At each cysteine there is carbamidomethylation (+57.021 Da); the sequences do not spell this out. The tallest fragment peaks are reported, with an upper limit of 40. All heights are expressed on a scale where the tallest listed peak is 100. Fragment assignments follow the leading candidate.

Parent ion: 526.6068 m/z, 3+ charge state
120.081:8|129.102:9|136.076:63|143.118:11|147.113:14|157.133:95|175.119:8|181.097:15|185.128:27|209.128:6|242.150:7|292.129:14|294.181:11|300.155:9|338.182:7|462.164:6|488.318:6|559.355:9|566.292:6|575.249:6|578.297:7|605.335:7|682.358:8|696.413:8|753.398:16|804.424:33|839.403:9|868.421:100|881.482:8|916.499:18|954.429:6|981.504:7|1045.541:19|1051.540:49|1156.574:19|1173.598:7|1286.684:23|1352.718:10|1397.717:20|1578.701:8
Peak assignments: y1+ = 175.12 | y4+ = 488.32 | y5+ = 559.36 | y6+ = 696.41 | y8+ = 916.50 | y9+ = 1045.54 | y10+ = 1173.60 | y11+ = 1286.68 | b2+ = 292.13 | y10-NH3+ = 1156.57 | y10-H2O++ = 578.30 | y12-NH3+ = 1397.72 | immonium Y = 136.08
Candidate sequences:
1) YQLQEYGHASLLR (prob. 99%)
PTMs: none | Elemental formula: C71H108N20O21 | Precursor error: -0.8 ppm | Share of listed intensity explained: 31% | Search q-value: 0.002 | Protein match: Uncharacterized protein LOC107809241 (LOC107809241, A0A1S4BKC0) | Location: 474-486 | Neutral mass: 1576.799 Da | Order taken from the database: Y1-Q2, Y6-G7, S10-L12

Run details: Sample: Nicotiana benthamiana. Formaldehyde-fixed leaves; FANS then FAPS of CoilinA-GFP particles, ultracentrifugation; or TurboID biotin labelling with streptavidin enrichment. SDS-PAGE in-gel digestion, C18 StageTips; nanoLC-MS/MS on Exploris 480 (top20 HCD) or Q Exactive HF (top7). Conditions of this sample: material: leaf nuclear fractions and isolated Cajal bodies; extract: fluorescence-activated sorted nuclei and particles, crosslink reversed; method: label-free, Orbitrap Exploris 480, top20 HCD; pooled peak list. Digestion enzyme: trypsin. Charge deconvolution was applied to those fragments whose charge was readable.